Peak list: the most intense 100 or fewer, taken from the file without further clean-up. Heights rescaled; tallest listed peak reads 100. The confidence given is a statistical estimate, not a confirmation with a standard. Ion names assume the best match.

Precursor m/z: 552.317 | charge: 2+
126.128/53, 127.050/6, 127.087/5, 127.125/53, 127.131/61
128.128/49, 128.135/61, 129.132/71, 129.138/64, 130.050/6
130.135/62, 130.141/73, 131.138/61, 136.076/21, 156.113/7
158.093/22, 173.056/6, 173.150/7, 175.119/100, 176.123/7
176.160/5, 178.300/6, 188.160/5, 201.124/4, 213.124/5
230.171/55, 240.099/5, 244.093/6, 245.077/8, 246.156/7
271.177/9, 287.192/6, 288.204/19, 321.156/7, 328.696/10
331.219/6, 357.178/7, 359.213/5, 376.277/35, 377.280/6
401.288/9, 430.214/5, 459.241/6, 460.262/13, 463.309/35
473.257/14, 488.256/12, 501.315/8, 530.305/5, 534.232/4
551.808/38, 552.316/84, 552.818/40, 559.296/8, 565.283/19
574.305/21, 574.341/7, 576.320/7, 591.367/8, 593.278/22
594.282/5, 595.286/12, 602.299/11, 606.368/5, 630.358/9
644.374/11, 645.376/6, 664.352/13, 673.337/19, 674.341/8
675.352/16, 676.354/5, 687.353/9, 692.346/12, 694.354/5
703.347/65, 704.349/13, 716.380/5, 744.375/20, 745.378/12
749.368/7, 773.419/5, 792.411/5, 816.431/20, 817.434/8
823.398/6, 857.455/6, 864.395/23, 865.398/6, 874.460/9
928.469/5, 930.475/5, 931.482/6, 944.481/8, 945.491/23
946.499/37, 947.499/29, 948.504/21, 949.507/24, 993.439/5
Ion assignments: y1 +R = 175.119 | y2 +L = 288.204 | y3 +L = 401.288 | y5 +NE = 644.374 | y6 +E = 773.419 | b1 +[TMT6plex]-T = 331.219 | b2 +E = 460.262 | b3 +N = 574.305 | b4 +E = 703.347 | b5 +L = 816.431 | y1-NH3 = 158.093 | y2-NH3 = 271.177 | a4 = 675.352 | parent^2+ = 552.316 | internal NEL = 357.178 | whole tag = 230.171 | reporter ion = 126.128 | reporter ion = 127.125 | reporter ion = 127.131 | reporter ion = 128.128 | reporter ion = 128.135 | reporter ion = 129.132 | reporter ion = 129.138 | reporter ion = 130.135 | reporter ion = 130.141 | reporter ion = 131.138 | y1 M+1 = 176.123 | parent^2+ M+1 = 552.818 | y5 M+1 = 645.376 | a4 M+1 = 676.354 | b4 M+1 = 704.349 | b5 M+1 = 817.434
Possible sequences:
* [TMT6plex]-TENELLR - 99%
Mods: a TMT 6/10/11-plex tag on the N-terminus | Chemical formula: C44[13C]4H83N12[15N]O16 | Calculated mass: 1102.6185 Da | Protein match: Coronin-2B (Coro2b, Q8BH44) | Location: 434-440 | Protein's organism: Mus musculus | Neutral mass: 1102.619 Da | Residues the ladder does not order: none

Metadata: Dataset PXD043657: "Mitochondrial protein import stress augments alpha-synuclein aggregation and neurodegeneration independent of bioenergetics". Sample origin: Mus musculus. Sample conditions: material: spinal cord, Triton X-100 insoluble fraction; extract: 0.5% Triton X-100 insoluble fraction. Protease: trypsin. Instrument: Orbitrap Fusion Lumos.